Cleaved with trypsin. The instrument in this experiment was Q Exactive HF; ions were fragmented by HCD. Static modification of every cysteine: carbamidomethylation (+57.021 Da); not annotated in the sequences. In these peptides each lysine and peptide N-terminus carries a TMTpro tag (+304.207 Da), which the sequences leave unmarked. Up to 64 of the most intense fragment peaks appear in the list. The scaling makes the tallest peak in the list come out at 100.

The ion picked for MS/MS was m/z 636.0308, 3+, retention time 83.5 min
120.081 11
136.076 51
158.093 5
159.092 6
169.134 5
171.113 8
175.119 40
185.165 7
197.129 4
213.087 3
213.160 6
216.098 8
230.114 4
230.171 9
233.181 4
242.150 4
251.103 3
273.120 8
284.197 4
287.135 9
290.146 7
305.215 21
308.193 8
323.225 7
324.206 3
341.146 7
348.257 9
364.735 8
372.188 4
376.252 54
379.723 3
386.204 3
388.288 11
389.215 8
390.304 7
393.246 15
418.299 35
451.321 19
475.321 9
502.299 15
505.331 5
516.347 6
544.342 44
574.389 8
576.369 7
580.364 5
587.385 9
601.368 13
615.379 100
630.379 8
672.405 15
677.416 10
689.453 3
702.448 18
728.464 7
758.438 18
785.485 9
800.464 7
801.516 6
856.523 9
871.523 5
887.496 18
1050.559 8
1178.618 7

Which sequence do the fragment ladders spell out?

Since the precursor at m/z 636.0308 has charge 3+, its neutral mass is 1905.071 Da.

The y ions, taken from the C-terminus, build up from water plus a proton (19.018):
y1 175.119: +156.101 = R
y2 290.146: +115.027 = D
y3 389.215: +99.069 = V
y4 502.299: +113.084 = L/I
y5 601.368: +99.069 = V
y6 672.405: +71.037 = A
y7 800.464: +128.059 = Q
y8 887.496: +87.032 = S
y9 1050.559: +163.063 = Y
y(n) 1178.618: +128.059 = possibly Q, or A + G (order not shown)
Remaining mass between the last y ion and MH+: 727.46 = residues not identified by this step

b series (read from the N-terminus; start 1.007, a proton):
b1 376.252: +375.245 = A with the terminal +304.21
b3 544.342: +168.090 = possibly A + P (order not shown)
b4 615.379: +71.037 = A
b5 728.464: +113.085 = L/I
b6 785.485: +57.021 = G
b7 856.523: +71.038 = A

Sequence with mass gaps: A<gap 168.090>ALGAYSQAVLVDR. L stands for leucine or isoleucine, which have the same mass.

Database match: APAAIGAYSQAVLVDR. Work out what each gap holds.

- PA: calculated 168.090, observed 168.090
Its calculated mass is 1905.064 Da, and the precursor gives 1905.071.

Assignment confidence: very strong
What each peak is: y1 = 175.119, y2 = 290.146, y3 = 389.215, y4 = 502.299, y5 = 601.368, y6 = 672.405, y7 = 800.464, y8 = 887.496, y9 = 1050.559, y11 = 1178.618, b1 = 376.252, b3 = 544.342, b4 = 615.379, b5 = 728.464, b6 = 785.485, b7 = 856.523, y1-NH3 = 158.093, y2-NH3 = 273.120, y3-NH3 = 372.188, a1 = 348.257, a3 = 516.347, a4 = 587.385, internal IG = 171.113, internal VL-CO = 185.165, internal VL = 213.160, internal SQ = 216.098, internal AIG = 242.150, internal YS = 251.103, internal AVL = 284.197, internal SQA = 287.135, internal SQAV = 386.204, imm(Y) = 136.076, whole tag = 305.215